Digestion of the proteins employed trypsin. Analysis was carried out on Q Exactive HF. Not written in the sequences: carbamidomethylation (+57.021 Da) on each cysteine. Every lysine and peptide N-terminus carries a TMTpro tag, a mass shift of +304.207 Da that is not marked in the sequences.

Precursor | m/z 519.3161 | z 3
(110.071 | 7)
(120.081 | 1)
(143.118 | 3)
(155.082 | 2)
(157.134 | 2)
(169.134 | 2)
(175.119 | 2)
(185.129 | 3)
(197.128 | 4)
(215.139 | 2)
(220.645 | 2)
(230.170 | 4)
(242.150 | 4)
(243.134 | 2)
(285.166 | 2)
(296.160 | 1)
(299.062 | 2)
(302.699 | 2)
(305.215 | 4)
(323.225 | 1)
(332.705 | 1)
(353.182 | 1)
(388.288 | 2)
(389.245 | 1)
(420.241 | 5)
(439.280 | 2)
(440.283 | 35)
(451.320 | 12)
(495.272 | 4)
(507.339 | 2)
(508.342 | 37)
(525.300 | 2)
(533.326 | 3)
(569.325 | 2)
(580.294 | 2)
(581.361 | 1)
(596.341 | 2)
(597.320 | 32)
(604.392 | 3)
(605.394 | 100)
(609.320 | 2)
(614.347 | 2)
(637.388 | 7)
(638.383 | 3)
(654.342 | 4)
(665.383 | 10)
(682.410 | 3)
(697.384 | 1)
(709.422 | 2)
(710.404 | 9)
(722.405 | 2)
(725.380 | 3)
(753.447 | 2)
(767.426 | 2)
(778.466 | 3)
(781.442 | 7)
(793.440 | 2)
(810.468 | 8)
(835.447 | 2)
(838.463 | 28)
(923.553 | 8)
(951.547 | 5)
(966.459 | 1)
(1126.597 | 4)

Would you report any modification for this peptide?
No, none.

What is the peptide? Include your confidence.
YELAGLPGK (0.99)

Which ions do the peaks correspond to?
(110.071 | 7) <n/a>
(120.081 | 1) <n/a>
(143.118 | 3) <n/a>
(155.082 | 2) <int PG>
(157.134 | 2) <int LA-CO>
(169.134 | 2) <n/a>
(175.119 | 2) <n/a>
(185.129 | 3) <int LA>
(197.128 | 4) <n/a>
(215.139 | 2) <int EL-CO>
(220.645 | 2) <n/a>
(230.170 | 4) <n/a>
(242.150 | 4) <int LAG>
(243.134 | 2) <int EL>
(285.166 | 2) <n/a>
(296.160 | 1) <n/a>
(299.062 | 2) <n/a>
(302.699 | 2) <n/a>
(305.215 | 4) <whole tag>
(323.225 | 1) <n/a>
(332.705 | 1) <n/a>
(353.182 | 1) <n/a>
(388.288 | 2) <n/a>
(389.245 | 1) <n/a>
(420.241 | 5) <n/a>
(439.280 | 2) <n/a>
(440.283 | 35) <a1>
(451.320 | 12) <y1>
(495.272 | 4) <n/a>
(507.339 | 2) <n/a>
(508.342 | 37) <y2>
(525.300 | 2) <n/a>
(533.326 | 3) <n/a>
(569.325 | 2) <a2>
(580.294 | 2) <n/a>
(581.361 | 1) <n/a>
(596.341 | 2) <n/a>
(597.320 | 32) <b2>
(604.392 | 3) <n/a>
(605.394 | 100) <y3>
(609.320 | 2) <n/a>
(614.347 | 2) <n/a>
(637.388 | 7) <n/a>
(638.383 | 3) <n/a>
(654.342 | 4) <n/a>
(665.383 | 10) <n/a>
(682.410 | 3) <a3>
(697.384 | 1) <n/a>
(709.422 | 2) <n/a>
(710.404 | 9) <b3>
(722.405 | 2) <n/a>
(725.380 | 3) <n/a>
(753.447 | 2) <a4>
(767.426 | 2) <n/a>
(778.466 | 3) <p 2+>
(781.442 | 7) <b4>
(793.440 | 2) <n/a>
(810.468 | 8) <a5>
(835.447 | 2) <n/a>
(838.463 | 28) <b5>
(923.553 | 8) <a6>
(951.547 | 5) <b6>
(966.459 | 1) <n/a>
(1126.597 | 4) <n/a>

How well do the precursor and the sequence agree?
The expected m/z is 519.3162, making the error -0.1 ppm.

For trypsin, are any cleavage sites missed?
No site was missed.